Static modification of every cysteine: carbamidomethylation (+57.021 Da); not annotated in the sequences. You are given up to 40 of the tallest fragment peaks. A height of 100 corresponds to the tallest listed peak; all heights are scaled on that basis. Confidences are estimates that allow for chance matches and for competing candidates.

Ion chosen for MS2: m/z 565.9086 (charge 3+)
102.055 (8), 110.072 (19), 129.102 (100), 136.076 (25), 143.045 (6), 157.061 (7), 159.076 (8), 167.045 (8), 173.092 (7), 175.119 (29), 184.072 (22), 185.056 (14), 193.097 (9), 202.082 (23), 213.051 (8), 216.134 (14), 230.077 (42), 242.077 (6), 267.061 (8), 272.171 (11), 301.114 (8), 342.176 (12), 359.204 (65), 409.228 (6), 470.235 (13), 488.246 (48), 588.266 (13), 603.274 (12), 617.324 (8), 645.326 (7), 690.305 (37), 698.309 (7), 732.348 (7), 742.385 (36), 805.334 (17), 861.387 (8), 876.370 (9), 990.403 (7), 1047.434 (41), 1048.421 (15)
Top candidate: NDAGYKGNADSDEPSR
Confidence: 99%
Modified residues: none
Molecular formula: C67H102N22O30
Error: -5.4 ppm
Intensity explained: 56%
Source protein: Uncharacterized protein (NCU07287, Q7S980)
Protein positions: 62-77
Organism: Neurospora crassa
Precursor neutral mass: 1694.704 Da
Ion assignments:
359.204  y3
488.246  y4
230.077  b2
1047.434  y10
690.305  y6
175.119  y1
136.076  imm Y
202.082  a2
805.334  y7
470.235  y4-H2O
588.266  y11++
603.274  y5
342.176  y3-NH3
876.370  y8
301.114  b3
102.055  imm E
213.051  b2-NH3
990.403  y9
698.309  y13++

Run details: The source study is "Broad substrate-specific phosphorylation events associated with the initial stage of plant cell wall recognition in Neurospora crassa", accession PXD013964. The analysed material came from Neurospora crassa. Sample conditions: strain: FGSC 2489; genotype: wild type; medium: Vogel's salts, pre-grown on 2% sucrose; treatment: glucomannodextrins; dose: 2 mM; time: 2 minute. Proteins were proteolysed with trypsin. Recorded on Q Exactive.